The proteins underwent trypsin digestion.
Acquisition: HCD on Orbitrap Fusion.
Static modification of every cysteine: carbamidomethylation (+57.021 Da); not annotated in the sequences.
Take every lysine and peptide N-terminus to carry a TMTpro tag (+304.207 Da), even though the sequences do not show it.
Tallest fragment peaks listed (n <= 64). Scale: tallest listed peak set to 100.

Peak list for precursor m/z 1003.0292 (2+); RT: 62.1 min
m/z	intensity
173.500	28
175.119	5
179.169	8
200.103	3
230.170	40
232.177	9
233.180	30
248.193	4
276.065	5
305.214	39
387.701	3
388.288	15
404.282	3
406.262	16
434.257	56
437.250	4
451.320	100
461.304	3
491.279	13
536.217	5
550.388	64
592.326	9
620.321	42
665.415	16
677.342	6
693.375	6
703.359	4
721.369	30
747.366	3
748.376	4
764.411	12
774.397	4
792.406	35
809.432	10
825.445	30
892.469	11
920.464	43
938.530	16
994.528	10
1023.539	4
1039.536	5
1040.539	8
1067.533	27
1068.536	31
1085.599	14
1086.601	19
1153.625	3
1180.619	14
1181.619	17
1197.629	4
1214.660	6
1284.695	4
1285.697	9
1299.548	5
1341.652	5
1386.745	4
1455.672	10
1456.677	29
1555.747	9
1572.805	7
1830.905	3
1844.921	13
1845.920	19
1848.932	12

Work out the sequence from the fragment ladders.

The precursor at m/z 1003.0292 with charge 2+ has a neutral mass of 2004.044 Da.

Here is the y series, read from the C-terminus and starting from water plus a proton (19.018):
y1 451.320: +432.302 = K(+304.21)
y2 550.388: +99.068 = V
y3 665.415: +115.027 = D
y4 825.445: +160.030 = C(+57.02)
y5 938.530: +113.085 = L/I
y6 1085.599: +147.069 = F
y8 1284.695: +199.096 = possibly A + Q
Taking the last y ion from MH+ leaves 720.36 = an unread stretch

b ions read from the N-terminal end; the starting point is a proton (1.007):
b1 434.257: +433.250 = E with the terminal +304.21
b2 491.279: +57.022 = G
b3 620.321: +129.042 = E
b4 721.369: +101.048 = T
b5 792.406: +71.037 = A
b6 920.464: +128.058 = Q
b7 1067.533: +147.069 = F
b8 1180.619: +113.086 = L/I
b10 1455.672: +275.053 = possibly C(+57.02) + D
Remaining mass between the last b ion and MH+ - H2O: 531.37 = possibly K(+304.21) + V

The assignment is EGETAQFLCDVK, and calculation gives its mass as 2004.048 Da. Telling L from I takes more than these masses.

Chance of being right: 99%
Annotation: internal AQ 200.103, internal CD 276.065, cleaved tag 305.214, a1 406.262, b1 434.257, y1 451.320, b2 491.279, internal FLCD 536.217, y2 550.388, a3 592.326, b3 620.321, y3 665.415, y9++ 693.375, b4-H2O 703.359, b4 721.369, a5 764.411, b5-H2O 774.397, b5 792.406, y4 825.445, a6 892.469, b6 920.464, y5 938.530, p-NH3++ 994.528, a7 1039.536, b7 1067.533, b7 13C 1068.536, y6 1085.599, b8 1180.619, b8 13C 1181.619, y8 1284.695, b10 1455.672